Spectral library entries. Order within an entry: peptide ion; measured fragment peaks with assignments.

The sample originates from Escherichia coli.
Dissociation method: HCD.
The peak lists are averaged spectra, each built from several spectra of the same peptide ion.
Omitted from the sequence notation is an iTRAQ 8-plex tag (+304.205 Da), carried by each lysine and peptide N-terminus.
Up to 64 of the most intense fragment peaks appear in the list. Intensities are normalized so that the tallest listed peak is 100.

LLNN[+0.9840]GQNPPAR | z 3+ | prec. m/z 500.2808
101.072 -- 15 imm Q
110.072 -- 33
127.050 -- 6
128.128 -- 15
136.076 -- 8
139.087 -- 14
141.094 -- 10
141.103 -- 13
143.100 -- 16
145.101 -- 14
145.110 -- 10
147.109 -- 17
149.117 -- 12
153.109 -- 18
157.098 -- 8
158.081 -- 9
158.093 -- 9 y1-NH3
159.105 -- 6
160.088 -- 14
161.111 -- 7
162.095 -- 12
163.098 -- 27
163.111 -- 9
165.118 -- 11
166.102 -- 64
169.098 -- 6
170.081 -- 6
175.119 -- 50 y1
176.113 -- 7
177.115 -- 9
183.113 -- 7
198.076 -- 18
200.140 -- 37
201.184 -- 27
202.090 -- 11
203.184 -- 9
205.191 -- 10
212.103 -- 6
219.194 -- 21
220.635 -- 15 y4++
221.195 -- 6
223.201 -- 7
228.135 -- 12
260.630 -- 25
283.176 -- 7
304.227 -- 8
305.209 -- 26 tag ion
323.220 -- 9
326.183 -- 10 y3-NH3
343.210 -- 31 y3
380.230 -- 7
390.300 -- 13 a1
418.294 -- 100 b1
423.236 -- 18 y4-NH3
440.263 -- 87 y4
451.317 -- 16
531.380 -- 24 b2
537.280 -- 6 y5-NH3
554.306 -- 27 y5
645.422 -- 14 b3
646.416 -- 7 b3 isotope
739.384 -- 12 y7
854.412 -- 10 y8
968.459 -- 6 y9
Estimated confidence: 98%